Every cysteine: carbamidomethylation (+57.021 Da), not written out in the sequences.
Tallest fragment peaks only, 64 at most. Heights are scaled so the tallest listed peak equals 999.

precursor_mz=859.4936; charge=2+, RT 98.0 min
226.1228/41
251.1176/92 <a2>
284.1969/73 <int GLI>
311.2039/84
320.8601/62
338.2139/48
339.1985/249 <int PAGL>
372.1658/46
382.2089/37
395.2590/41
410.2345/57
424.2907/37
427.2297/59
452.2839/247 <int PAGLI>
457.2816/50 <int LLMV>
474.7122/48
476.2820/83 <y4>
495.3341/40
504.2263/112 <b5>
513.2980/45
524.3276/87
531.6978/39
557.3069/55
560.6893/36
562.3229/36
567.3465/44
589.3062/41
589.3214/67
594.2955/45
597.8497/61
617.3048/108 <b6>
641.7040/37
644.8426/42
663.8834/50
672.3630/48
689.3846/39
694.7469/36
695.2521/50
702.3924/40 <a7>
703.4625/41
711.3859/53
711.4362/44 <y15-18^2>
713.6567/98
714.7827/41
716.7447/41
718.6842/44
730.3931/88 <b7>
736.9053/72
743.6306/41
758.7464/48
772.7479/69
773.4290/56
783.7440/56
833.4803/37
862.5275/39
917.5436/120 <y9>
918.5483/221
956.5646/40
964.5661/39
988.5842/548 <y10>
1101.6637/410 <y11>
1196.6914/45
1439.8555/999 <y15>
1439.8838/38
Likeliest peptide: FMPAGLIAGASLLMVVK
Conf.: 0.90
Close rivals: n/a
Elemental formula: C80H136N18O19S2
Calculated monoisotopic mass: 1716.9671 Da
Precursor mass error: +3.3 ppm
Explained intensity: 56%
Cleavages seen: 6 of 16
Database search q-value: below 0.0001
Species: Bos taurus
Order not fixed by the main ion series: F1-M2, P3-G5, G9-L13, M14-K17

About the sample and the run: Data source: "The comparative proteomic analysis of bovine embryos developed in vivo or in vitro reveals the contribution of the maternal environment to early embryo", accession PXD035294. Sample: Bos taurus. The enzyme used for digestion was trypsin. Note that the instrument was timsTOF.